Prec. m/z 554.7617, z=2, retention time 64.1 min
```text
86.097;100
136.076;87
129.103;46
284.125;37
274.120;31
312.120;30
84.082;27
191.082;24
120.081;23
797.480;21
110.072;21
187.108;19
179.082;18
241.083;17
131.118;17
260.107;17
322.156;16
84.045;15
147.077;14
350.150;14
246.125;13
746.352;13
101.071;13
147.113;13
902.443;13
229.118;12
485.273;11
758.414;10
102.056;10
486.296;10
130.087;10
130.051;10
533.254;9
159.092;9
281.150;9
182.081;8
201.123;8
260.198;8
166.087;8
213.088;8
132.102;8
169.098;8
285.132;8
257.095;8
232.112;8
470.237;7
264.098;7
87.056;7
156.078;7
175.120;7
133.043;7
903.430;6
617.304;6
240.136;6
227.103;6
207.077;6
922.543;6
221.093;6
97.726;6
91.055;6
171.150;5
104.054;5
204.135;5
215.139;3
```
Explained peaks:
immonium E-H2O	84.045
immonium K-NH3	84.082
immonium E	102.056
immonium H	110.072
immonium F	120.081
y1-H2O	129.103
y1-NH3	130.087
immonium Y	136.076
y1	147.113
a1	179.082
y2-NH3	187.108
y2	204.135
b1	207.077
b2	264.098
y4	470.237
y5	617.304
y6	746.352
y8	902.443
What it could be:
- [Carbamyl]-YGVEFHEGK (prob. 70%)
- other (prob. 30%)
Measured neutral mass: 1107.509 Da

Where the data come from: The sample derives from Nematostella vectensis. Three female polyps per tube frozen in liquid nitrogen, lysed in 8 M urea/400 mM ammonium bicarbonate, centrifuged, BCA assay; 10 µg protein analysed by LC-MS/MS on Q Exactive Plus, label-free quantification, technical triplicates. Recorded for this sample: material: whole polyps (3 females pooled); strain: North Carolina population; treatment: control (20 °C, normal conditions). For digestion, trypsin was used. Acquired with HCD fragmentation.